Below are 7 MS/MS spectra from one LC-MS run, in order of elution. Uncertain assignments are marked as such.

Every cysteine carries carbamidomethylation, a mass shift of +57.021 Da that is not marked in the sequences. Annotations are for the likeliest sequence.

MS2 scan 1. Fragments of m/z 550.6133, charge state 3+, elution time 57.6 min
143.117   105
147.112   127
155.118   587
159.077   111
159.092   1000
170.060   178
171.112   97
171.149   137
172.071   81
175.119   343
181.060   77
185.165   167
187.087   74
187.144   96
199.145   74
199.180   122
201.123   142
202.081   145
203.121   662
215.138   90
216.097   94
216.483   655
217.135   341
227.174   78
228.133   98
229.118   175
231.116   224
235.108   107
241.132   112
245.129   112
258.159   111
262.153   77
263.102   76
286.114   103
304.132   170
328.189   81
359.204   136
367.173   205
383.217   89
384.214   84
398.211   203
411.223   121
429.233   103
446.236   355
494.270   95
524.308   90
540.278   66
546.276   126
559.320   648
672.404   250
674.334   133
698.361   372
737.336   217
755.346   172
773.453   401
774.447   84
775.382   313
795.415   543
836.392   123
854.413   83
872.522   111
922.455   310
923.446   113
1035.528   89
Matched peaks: 175.119 = y1; 383.217 = y3; 546.276 = y4; 674.334 = y5; 775.382 = y6; 922.455 = y7; 1035.528 = y8; 231.116 = b2; 203.121 = a2
Possible sequences:
1. VMVNGNLFTQYAHR (secure, 98%)
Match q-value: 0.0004 | Species: Bos taurus | Precursor neutral mass: 1648.818 Da | Order not fixed by the main ion series: V1-M2, V3-N6, A12-H13
Probably co-isolated: TQHPFGSVPFGYGVR (3+), giving 367.173 = b3; 494.270 = y4; 698.361 = y6; 755.346 = b7; 795.415 = y7; 854.413 = b8

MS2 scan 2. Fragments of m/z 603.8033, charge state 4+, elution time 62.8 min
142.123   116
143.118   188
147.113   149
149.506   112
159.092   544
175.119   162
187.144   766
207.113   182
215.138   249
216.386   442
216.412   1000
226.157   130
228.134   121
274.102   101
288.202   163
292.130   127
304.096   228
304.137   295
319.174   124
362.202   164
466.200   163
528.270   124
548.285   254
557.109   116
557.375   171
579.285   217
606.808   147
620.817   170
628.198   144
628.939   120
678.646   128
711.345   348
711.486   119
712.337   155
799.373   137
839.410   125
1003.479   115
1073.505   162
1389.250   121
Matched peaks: 147.113 = y1; 362.202 = y3; 548.285 = y4; 711.345 = y5; 839.410 = y6; 1073.505 = y8; 620.817 = b11^2; 226.157 = a3; 159.092 = W immonium
Possible sequences:
1. GPVHIVHAENWVAYQYWNTK (probable, 90%)
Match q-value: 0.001 | Species: Bos taurus | Precursor neutral mass: 2411.184 Da | Order not fixed by the main ion series: G1-W11, A13-Y14, N18-T19

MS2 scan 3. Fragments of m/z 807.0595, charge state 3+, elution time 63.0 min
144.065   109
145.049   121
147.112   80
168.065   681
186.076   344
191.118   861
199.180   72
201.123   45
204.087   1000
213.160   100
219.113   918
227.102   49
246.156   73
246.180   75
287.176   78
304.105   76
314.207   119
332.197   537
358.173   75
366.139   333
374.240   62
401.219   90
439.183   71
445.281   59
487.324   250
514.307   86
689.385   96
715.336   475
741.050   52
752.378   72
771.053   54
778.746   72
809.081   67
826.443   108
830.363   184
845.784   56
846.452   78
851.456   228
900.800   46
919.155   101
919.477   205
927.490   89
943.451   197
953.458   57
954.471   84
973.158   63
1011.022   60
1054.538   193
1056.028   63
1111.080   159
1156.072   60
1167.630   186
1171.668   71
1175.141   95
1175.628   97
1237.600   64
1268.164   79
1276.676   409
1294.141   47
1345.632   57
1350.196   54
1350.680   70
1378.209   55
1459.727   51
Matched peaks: 246.156 = y2; 715.336 = y6; 358.173 = y6^2; 830.363 = y7; 943.451 = y8; 213.160 = b2; 314.207 = b3; 752.378 = b7; 1345.632 = b14-H2O
Possible sequences:
1. VLTPDPEPGPGSESILDPEQDAR (probable, 90%)
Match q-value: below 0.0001 | Species: Bos taurus | Precursor neutral mass: 2418.157 Da | Order not fixed by the main ion series: V1-L2, P4-E7, P8-I15, P18-D21, A22-R23

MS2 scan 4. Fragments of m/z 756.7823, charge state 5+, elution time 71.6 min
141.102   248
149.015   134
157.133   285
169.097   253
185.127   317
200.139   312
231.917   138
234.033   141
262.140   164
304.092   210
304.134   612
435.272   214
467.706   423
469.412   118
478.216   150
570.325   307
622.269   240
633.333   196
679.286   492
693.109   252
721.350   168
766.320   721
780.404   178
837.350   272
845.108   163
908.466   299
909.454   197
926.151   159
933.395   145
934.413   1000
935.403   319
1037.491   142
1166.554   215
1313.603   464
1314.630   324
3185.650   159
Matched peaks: 262.140 = y2; 478.216 = y4; 622.269 = y6; 679.286 = y7; 766.320 = y8; 837.350 = y9; 934.413 = y10; 467.706 = y10^2; 185.127 = b2; 845.108 = b22^3; 157.133 = a2; 141.102 = AP-CO internal; 169.097 = AP internal
Possible sequences:
1. LAQELRPQIQELLHSEHLGPNELEAPASGGSSEDK (probable, 90%)
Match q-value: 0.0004 | Species: Bos taurus | Precursor neutral mass: 3778.875 Da | Order not fixed by the main ion series: L1-A2, Q3-E22, L23-A25, G30-S31, S32-E33, D34-K35

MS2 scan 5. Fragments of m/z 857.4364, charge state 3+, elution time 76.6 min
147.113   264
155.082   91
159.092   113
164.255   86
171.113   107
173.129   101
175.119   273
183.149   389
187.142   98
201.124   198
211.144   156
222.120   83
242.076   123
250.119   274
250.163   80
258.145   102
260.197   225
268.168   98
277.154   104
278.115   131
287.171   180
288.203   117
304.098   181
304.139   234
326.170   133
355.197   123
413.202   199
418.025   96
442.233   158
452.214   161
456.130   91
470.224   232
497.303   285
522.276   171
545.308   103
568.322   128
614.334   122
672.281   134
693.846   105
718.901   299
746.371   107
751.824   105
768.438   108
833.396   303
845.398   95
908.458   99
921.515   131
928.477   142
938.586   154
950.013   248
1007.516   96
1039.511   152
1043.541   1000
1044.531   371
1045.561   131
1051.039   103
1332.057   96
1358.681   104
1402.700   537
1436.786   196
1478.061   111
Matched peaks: 175.119 = y1; 288.203 = y2; 746.371 = y6; 833.396 = y7; 1043.541 = y9; 522.276 = y9^2; 1402.700 = y12; 950.013 = y17^2; 1007.516 = y18^2; 1051.039 = y19^2; 470.224 = b5; 672.281 = b7; 928.477 = y8-H2O; 242.076 = b3-H2O; 452.214 = b5-H2O; 268.168 = GPL internal; 287.171 = TGK internal; 326.170 = DPI internal; 355.197 = SGPL internal; 413.202 = PLSD internal
Possible sequences:
1. DSGPLSDPITGKPYVPLSEAEELR (probable, 90%)
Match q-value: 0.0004 | Species: Bos taurus | Precursor neutral mass: 2569.287 Da | Order not fixed by the main ion series: D1-L5, P8-K12, P13-V15, P16-L17, E19-E22

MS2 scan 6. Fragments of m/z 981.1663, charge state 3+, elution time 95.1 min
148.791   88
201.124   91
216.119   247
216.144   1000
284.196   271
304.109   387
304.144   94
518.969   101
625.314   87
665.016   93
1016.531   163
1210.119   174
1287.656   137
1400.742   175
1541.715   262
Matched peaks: 1016.531 = y8; 1541.715 = y13; 1287.656 = b12; 1400.742 = b13
Possible sequences:
1. LRDADVQFLASALPPDTDPAFFEHLR (uncertain, 60%)
Precursor neutral mass: 2940.477 Da

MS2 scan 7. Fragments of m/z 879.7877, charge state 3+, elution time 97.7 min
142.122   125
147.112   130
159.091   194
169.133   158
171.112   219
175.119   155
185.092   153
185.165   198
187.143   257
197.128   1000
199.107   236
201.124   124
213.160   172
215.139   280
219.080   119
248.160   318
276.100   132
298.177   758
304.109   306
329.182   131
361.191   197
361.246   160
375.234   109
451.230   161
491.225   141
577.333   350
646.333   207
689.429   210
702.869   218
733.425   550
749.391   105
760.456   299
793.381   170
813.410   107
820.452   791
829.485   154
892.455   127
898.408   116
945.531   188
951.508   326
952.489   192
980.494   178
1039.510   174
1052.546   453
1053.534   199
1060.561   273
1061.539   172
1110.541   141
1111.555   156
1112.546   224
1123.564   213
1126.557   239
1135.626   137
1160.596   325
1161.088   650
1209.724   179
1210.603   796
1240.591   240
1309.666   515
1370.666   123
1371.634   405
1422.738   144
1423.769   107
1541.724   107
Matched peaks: 147.112 = y1; 248.160 = y2; 361.246 = y3; 689.429 = y6; 760.456 = y7; 945.531 = y9; 1060.561 = y10; 1370.666 = y12; 213.160 = b2; 185.165 = a2; 159.091 = W immonium
Possible sequences:
1. IVTNLGLQWLEYM[Oxidation]DGQATNLITK (probable, 90%)
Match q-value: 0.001 | Species: Bos taurus | Precursor neutral mass: 2636.341 Da | Order not fixed by the main ion series: I1-V2, T3-E11, Y12-M13, G15-Q16, T18-L20

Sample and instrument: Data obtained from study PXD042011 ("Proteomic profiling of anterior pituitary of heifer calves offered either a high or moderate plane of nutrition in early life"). Species sampled: Bos taurus. The sample: material: anterior pituitary; time: 21 weeks of age. Digestion enzyme: trypsin. Acquired on Q Exactive HF with HCD.